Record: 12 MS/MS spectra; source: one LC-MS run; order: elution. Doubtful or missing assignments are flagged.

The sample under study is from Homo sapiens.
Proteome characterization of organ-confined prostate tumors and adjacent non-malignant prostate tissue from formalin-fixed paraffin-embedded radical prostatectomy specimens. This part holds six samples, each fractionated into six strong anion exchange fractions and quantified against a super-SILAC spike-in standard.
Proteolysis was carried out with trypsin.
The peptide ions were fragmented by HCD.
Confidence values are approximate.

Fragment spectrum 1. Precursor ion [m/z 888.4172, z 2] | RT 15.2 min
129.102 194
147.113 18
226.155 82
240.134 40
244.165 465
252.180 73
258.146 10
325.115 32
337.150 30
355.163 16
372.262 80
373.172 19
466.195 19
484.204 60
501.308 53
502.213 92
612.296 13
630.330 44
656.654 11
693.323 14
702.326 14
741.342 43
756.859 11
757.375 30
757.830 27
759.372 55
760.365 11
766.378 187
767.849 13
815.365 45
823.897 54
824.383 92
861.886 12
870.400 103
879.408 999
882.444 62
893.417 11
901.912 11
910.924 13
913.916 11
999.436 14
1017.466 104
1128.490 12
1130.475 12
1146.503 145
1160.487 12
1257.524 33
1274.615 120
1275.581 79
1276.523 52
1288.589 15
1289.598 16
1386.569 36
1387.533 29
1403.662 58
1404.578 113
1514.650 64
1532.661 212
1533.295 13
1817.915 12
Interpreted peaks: 147.113 y1 +K, 244.165 y2 +P, 372.262 y3 +K, 501.308 y4 +E, 1017.466 y8, 1146.503 y9 +E, 1274.615 y10 +K, 1403.662 y11 +E, 702.326 y11^2+, 766.378 y12^2+ +K, 823.897 y13^2+ +D, 373.172 b3 +EDK, 502.213 b4 +E, 1404.578 b11, 1532.661 b12 +K, 815.365 b13^2+ +P, 129.102 y1-H2O, 226.155 y2-H2O, 693.323 y11-H2O^2+, 757.375 y12-H2O^2+, 355.163 b3-H2O, 484.204 b4-H2O, 612.296 b5-H2O, 741.342 b6-H2O, 870.400 b7-H2O, 999.436 b8-H2O, 1128.490 b9-H2O, 1257.524 b10-H2O, 1386.569 b11-H2O, 1387.533 b11-NH3, 1514.650 b12-H2O, 757.830 b12-H2O^2+, 879.408 p-H2O^2+, 240.134 KE-H2O internal, 258.146 KE internal
Candidate sequences:
1. EDKEKEEEEEEKPK (99%)

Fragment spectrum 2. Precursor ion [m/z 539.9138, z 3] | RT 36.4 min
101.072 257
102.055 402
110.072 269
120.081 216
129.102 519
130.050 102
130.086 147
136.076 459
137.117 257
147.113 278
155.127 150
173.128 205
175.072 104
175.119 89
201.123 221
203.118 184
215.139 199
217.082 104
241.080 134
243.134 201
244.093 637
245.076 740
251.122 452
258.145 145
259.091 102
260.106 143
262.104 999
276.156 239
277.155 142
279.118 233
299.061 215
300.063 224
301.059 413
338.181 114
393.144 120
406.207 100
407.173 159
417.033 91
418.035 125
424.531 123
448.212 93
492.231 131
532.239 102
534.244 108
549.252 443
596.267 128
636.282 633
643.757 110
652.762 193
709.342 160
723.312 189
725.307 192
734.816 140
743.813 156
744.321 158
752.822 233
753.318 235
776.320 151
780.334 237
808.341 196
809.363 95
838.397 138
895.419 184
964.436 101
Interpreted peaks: 147.113 y1 +K, 276.156 y2 +Q(deam), 492.231 y4 +SE, 549.252 y5 +G, 636.282 y6 +S, 723.312 y7 +S, 780.334 y8 +G, 652.762 y12^2+, 752.822 y14^2+ +SL, 201.123 b2 +LS, 709.342 b6, 838.397 b7 +E, 895.419 b8 +G, 448.212 b8^2+, 129.102 y1-H2O, 130.086 y1-NH3, 258.145 y2-H2O, 643.757 y12-H2O^2+, 743.813 y14-H2O^2+, 744.321 y14-NH3^2+, 964.436 b9-H2O, 173.128 a2, 534.244 p-NH3^3+, 809.363 p^2+, 338.181 SLH internal, 102.055 immonium E, 110.072 immonium H, 753.318 y14^2+ isotope
Candidate sequences:
1. LSLHEEEGSSGSEQ(deam)K (99%)

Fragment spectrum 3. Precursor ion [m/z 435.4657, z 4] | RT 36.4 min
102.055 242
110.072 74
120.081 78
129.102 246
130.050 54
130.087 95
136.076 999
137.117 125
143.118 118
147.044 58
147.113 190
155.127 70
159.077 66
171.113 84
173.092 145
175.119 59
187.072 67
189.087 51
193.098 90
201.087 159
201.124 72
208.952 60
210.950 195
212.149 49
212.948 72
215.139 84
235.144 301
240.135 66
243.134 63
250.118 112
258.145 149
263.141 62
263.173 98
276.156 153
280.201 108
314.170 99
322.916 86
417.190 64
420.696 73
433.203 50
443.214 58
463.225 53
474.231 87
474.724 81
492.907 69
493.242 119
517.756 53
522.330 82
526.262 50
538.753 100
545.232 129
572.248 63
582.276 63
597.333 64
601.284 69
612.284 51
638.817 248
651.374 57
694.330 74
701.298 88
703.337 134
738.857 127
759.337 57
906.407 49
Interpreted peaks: 147.113 y1 +K, 276.156 y2 +E, 906.407 y7, 517.756 y8^2+ +K, 582.276 y9^2+ +E, 638.817 y10^2+ +I, 703.337 y11^2+ +E, 738.857 y12^2+ +A, 492.907 y12^3+, 263.141 b2 +YV, 129.102 y1-H2O, 130.087 y1-NH3, 258.145 y2-H2O, 694.330 y11-H2O^2+, 235.144 a2, 314.170 AEI internal, 443.214 AEIE internal, 102.055 immonium E, 136.076 immonium Y, 493.242 y12^3+ isotope
Candidate sequences:
1. YVAEIEKEKEEN(deam)EK (99%)

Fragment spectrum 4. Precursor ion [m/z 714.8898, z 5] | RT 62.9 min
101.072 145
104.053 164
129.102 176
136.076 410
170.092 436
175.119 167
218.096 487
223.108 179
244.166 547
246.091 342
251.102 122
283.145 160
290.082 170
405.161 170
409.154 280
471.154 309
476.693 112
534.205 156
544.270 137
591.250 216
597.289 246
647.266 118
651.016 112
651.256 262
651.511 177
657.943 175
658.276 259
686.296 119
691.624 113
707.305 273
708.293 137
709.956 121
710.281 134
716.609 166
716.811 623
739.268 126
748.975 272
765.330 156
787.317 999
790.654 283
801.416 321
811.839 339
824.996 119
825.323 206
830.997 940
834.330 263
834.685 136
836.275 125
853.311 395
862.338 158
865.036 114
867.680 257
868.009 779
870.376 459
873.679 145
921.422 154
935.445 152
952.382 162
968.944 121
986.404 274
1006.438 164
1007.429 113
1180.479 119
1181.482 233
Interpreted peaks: 175.119 y1 +R, 686.296 y13^2+, 811.839 y16^2+ +GGH, 986.404 y19^2+ +PHD, 657.943 y19^3+, 691.624 y20^3+ +T, 748.975 y22^3+ +GD, 1180.479 y23^2+ +N(deam), 787.317 y23^3+, 830.997 y24^3+ +M, 873.679 y25^3+ +Q, 246.091 b2 +NM, 409.154 b3 +Y, 739.268 b7, 853.311 b8 +N, 952.382 b9 +V, 218.096 a2, 825.323 a8, 101.072 immonium Q, 104.053 immonium M, 136.076 immonium Y, 658.276 y19^3+ isotope
Candidate sequences:
1. NMYSGGENVQMN(deam)GDTPHDGGHGGGGHGDC(cam)EELQR (85%)

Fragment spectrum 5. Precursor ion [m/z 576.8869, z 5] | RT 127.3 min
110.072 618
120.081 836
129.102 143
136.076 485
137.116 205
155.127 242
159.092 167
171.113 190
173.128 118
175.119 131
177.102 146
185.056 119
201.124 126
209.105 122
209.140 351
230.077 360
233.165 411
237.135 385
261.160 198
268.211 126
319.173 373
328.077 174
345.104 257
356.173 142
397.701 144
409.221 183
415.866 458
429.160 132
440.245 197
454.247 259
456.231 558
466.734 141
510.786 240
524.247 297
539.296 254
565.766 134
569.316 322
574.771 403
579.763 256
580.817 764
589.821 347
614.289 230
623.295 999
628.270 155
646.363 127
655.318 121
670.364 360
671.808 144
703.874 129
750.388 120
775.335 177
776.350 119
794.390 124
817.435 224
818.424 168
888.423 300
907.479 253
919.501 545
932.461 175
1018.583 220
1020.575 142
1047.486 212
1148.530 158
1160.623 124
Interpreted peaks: 175.119 y1 +R, 319.173 y3 +SG, 456.231 y4 +H, 569.316 y5 +L, 670.364 y6 +T, 817.435 y7 +F, 409.221 y7^2+, 932.461 y8 +D, 466.734 y8^2+, 1047.486 y9 +D, 524.247 y9^2+, 1148.530 y10 +T, 574.771 y10^2+, 623.295 y11^2+ +P, 415.866 y11^3+, 261.160 b2 +FL, 794.390 b7, 397.701 b7^2+, 907.479 b8 +L, 454.247 b8^2+, 1020.575 b9 +L, 510.786 b9^2+, 539.296 b10^2+ +G, 589.821 b11^2+ +T, 646.363 b12^2+ +L, 703.874 b13^2+ +N(deam), 565.766 y10-H2O^2+, 614.289 y11-H2O^2+, 671.808 y12-H2O^2+, 1160.623 b11-H2O, 580.817 b11-H2O^2+, 233.165 a2, 171.113 GL internal, 230.077 N(deam)N internal, 345.104 N(deam)ND internal, 429.160 DPTD internal, 110.072 immonium H, 120.081 immonium F
Candidate sequences:
1. FLTHTHGLLGTLN(deam)NDPTDDFTLHSGR (80%)
2. FLTHTHGLLGTLNN(deam)DPTDDFTLHSGR (15%)
These differ only in where the modification sits.

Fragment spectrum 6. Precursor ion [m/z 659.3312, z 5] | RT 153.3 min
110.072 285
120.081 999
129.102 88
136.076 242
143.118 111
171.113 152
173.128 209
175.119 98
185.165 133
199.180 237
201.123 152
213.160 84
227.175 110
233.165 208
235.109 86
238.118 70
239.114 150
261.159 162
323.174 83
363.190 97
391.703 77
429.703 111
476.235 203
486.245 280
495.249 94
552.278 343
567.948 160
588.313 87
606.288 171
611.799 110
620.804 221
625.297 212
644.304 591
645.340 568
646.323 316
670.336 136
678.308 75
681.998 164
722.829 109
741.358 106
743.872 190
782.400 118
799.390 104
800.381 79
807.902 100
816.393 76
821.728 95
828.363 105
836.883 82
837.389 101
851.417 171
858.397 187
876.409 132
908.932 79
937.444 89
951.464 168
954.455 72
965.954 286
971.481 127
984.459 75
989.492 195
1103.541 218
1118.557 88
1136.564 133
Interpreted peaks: 175.119 y1 +R, 645.340 y5, 323.174 y5^2+, 782.400 y6 +H, 391.703 y6^2+, 1103.541 y9 +PSH, 552.278 y9^2+, 620.804 y10^2+ +H, 670.336 y11^2+ +V, 743.872 y12^2+ +F, 807.902 y13^2+ +Q, 851.417 y14^2+ +S, 567.948 y14^3+, 908.932 y15^2+ +N(deam), 606.288 y15^3+, 937.444 y16^2+ +G, 625.297 y16^3+, 965.954 y17^2+ +G, 644.304 y17^3+, 681.998 y18^3+ +L, 678.308 b6, 876.409 b8 +PT, 989.492 b9 +L, 1136.564 b10 +F, 611.799 y10-H2O^2+, 799.390 y13-NH3^2+, 858.397 b8-H2O, 971.481 b9-H2O, 1118.557 b10-H2O, 143.118 LG-CO internal, 171.113 LG internal, 199.180 LL-CO internal, 227.175 LL internal, 233.165 LF-CO internal, 261.159 LF internal, 110.072 immonium H, 120.081 immonium F, 136.076 immonium Y
Candidate sequences:
1. QESYLGPTLFLLGGN(deam)SQFVHPSHHPEIMR (98%)

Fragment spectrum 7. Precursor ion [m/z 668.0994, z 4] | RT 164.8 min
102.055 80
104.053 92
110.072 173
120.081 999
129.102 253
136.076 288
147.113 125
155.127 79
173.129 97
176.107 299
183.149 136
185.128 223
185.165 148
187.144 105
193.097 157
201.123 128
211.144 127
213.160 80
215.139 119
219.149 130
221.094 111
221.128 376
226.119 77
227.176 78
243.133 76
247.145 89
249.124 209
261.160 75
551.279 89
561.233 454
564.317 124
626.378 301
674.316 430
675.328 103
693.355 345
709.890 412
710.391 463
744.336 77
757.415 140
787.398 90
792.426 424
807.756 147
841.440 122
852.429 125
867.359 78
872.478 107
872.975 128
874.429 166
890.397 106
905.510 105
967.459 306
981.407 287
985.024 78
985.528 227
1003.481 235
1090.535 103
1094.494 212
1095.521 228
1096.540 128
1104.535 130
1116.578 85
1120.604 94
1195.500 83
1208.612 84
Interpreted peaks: 147.113 y1 +K, 852.429 y7, 967.459 y8 +N(deam), 709.890 y12^2+, 872.478 y15^2+ +PID, 985.024 y17^2+ +PQ, 807.756 y21^3+, 841.440 y22^3+ +T, 249.124 b2 +FT, 129.102 y1-H2O, 221.128 a2, 110.072 immonium H, 120.081 immonium F, 710.391 y12^2+ isotope, 872.975 y15^2+ isotope
Candidate sequences:
1. FTISDHPQPIDPLLKN(deam)C(cam)IGDFLK (90%)

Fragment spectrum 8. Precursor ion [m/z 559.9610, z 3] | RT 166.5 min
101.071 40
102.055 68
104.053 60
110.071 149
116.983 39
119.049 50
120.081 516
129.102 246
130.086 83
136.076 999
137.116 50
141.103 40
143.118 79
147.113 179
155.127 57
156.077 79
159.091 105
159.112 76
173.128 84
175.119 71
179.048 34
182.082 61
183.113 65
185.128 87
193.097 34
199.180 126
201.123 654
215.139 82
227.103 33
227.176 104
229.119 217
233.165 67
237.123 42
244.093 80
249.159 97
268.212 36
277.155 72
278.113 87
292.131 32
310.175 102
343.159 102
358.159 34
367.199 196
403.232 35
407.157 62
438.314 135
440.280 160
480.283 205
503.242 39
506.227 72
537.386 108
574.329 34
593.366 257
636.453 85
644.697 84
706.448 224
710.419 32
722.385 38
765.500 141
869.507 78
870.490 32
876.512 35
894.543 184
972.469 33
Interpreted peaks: 147.113 y1 +K, 310.175 y2 +Y, 367.199 y3 +G, 480.283 y4 +L, 593.366 y5 +L, 706.448 y6 +L, 869.507 y7 +Y, 278.113 b2 +YN, 407.157 b3 +E, 506.227 b4 +V, 129.102 y1-H2O, 130.086 y1-NH3, 343.159 NEV internal, 102.055 immonium E, 104.053 immonium M, 136.076 immonium Y
Candidate sequences:
1. YNEVMATYLLLGYK (99%)

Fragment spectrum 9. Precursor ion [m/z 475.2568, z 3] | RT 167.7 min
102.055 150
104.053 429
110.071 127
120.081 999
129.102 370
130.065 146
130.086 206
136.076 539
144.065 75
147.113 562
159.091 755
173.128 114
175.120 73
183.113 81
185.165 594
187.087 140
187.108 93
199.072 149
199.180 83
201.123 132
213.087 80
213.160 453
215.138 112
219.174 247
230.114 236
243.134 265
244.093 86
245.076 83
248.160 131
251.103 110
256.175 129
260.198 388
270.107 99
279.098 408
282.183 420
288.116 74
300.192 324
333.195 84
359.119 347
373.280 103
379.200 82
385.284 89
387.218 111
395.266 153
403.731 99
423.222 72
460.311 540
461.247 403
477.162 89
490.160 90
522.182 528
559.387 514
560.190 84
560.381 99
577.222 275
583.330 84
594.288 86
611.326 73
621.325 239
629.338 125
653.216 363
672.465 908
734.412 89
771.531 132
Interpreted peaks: 147.113 y1 +K, 260.198 y2 +L, 373.280 y3 +L, 460.311 y4 +S, 559.387 y5 +V, 672.465 y6 +L, 771.531 y7 +V, 279.098 b2 +YD, 522.182 b4 +EN, 653.216 b5 +M, 129.102 y1-H2O, 130.086 y1-NH3, 251.103 a2, 282.183 LVS-H2O internal, 300.192 LVS internal, 359.119 DEN internal, 490.160 DENM internal, 102.055 immonium E, 104.053 immonium M, 136.076 immonium Y
Candidate sequences:
1. YDENMVLVSLLK (99%)

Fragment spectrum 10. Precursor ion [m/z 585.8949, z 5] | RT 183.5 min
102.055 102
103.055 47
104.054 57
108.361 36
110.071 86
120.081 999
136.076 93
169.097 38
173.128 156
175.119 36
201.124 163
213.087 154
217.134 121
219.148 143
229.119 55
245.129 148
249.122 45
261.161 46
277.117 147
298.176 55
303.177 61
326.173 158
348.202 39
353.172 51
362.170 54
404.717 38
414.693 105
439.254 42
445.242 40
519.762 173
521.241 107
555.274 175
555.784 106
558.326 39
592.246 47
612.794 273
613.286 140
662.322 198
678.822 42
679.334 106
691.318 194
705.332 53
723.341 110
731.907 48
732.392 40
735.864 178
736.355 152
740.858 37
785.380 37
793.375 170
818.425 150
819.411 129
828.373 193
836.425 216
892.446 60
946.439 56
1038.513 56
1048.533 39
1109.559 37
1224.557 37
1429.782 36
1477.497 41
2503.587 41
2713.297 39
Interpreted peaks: 175.119 y1 +R, 303.177 y2 +Q, 592.246 y4 +C(cam)E, 691.318 y5 +V, 828.373 y6 +H, 414.693 y6^2+, 1038.513 y8 +PL, 519.762 y8^2+, 1109.559 y9 +A, 555.274 y9^2+, 1224.557 y10 +D, 612.794 y10^2+, 662.322 y11^2+ +V, 735.864 y12^2+ +F, 723.341 b7, 362.170 b7^2+, 836.425 b8 +L, 678.822 b12^2+, 705.332 b7-H2O, 353.172 b7-H2O^2+, 818.425 b8-H2O, 819.411 b8-NH3, 793.375 b14-NH3^2+, 169.097 AP internal, 173.128 SL-CO internal, 201.124 SL internal, 217.134 PF-CO internal, 229.119 EV internal, 245.129 PF internal, 249.122 FE-CO internal, 277.117 FE internal, 298.176 SLP internal, 348.202 PLH internal, 445.242 SLPF internal, 521.241 PFFE internal, 102.055 immonium E, 110.071 immonium H, 120.081 immonium F
Candidate sequences:
1. QIHEGASLPFFEVFVDAPLHVC(cam)EQR (99%)

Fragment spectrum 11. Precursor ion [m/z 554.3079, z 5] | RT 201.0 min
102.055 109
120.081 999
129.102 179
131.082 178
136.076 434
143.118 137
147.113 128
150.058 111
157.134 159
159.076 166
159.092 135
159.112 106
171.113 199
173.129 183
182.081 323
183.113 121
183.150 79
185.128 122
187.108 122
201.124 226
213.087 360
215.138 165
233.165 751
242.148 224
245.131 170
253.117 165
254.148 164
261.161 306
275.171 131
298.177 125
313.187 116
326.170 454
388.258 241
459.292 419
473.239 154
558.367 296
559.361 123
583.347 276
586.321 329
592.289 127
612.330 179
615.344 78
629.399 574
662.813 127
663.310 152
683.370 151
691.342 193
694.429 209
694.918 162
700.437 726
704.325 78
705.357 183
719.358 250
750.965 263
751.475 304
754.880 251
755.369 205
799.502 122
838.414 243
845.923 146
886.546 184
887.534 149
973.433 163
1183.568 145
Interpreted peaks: 147.113 y1 +K, 275.171 y3 +GA, 388.258 y4 +L, 459.292 y5 +A, 558.367 y6 +V, 629.399 y7 +A, 700.437 y8 +A, 799.502 y9 +V, 886.546 y10 +S, 261.161 b2 +LF, 473.239 b4 +PD, 586.321 b5 +I, 683.370 b6 +P, 129.102 y1-H2O, 201.124 y2-NH3, 755.369 b14-H2O^2+, 233.165 a2, 131.082 TG-CO internal, 143.118 IG-CO internal, 157.134 IA-CO internal, 159.076 TG internal, 159.112 SV-CO internal, 171.113 IG internal, 185.128 IA internal, 187.108 SV internal, 213.087 PD internal, 242.148 GIA internal, 245.131 FP internal, 313.187 AAVA internal, 326.170 PDI internal, 102.055 immonium E, 120.081 immonium F, 136.076 immonium Y
Candidate sequences:
1. LFPDIPIGYSGHETGIAISVAAVALGAK (90%)

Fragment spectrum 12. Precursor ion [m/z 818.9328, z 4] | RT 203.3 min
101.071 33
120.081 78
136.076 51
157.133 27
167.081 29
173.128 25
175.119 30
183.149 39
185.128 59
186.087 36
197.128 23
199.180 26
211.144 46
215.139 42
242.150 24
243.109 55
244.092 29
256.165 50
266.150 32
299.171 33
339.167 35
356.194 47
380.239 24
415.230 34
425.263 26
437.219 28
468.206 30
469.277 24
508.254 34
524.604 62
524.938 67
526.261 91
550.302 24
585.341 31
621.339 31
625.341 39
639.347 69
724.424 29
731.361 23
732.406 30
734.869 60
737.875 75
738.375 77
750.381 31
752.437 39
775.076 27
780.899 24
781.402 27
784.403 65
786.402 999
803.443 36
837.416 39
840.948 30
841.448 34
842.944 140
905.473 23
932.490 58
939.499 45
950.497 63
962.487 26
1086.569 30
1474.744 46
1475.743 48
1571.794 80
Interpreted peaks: 175.119 y1 +R, 425.263 y3 +HI, 625.341 y5 +AE, 939.499 y8 +SQV, 1086.569 y9 +F, 1474.744 y13, 737.875 y13^2+, 1571.794 y14 +P, 786.402 y14^2+, 524.604 y14^3+, 842.944 y15^2+ +I, 775.076 y22^3+, 185.128 b2 +IA, 256.165 b3 +A, 550.302 b5 +FF, 621.339 b6 +A, 750.381 b7 +E, 837.416 b8 +S, 950.497 b9 +L, 1475.743 b15, 932.490 b9-H2O, 157.133 a2, 183.149 LP-CO internal, 186.087 GQ internal, 211.144 LP internal, 242.150 QI internal, 243.109 GGQ internal, 266.150 PPA internal, 299.171 GQI internal, 356.194 GGQI internal, 437.219 AAFF internal, 526.261 PSVGGQ internal, 101.071 immonium Q, 120.081 immonium F, 136.076 immonium Y, 524.938 y14^3+ isotope, 738.375 y13^2+ isotope
Candidate sequences:
1. IAAFFAESLPSVGGQIIPPAGYFSQVAEHIR (99%)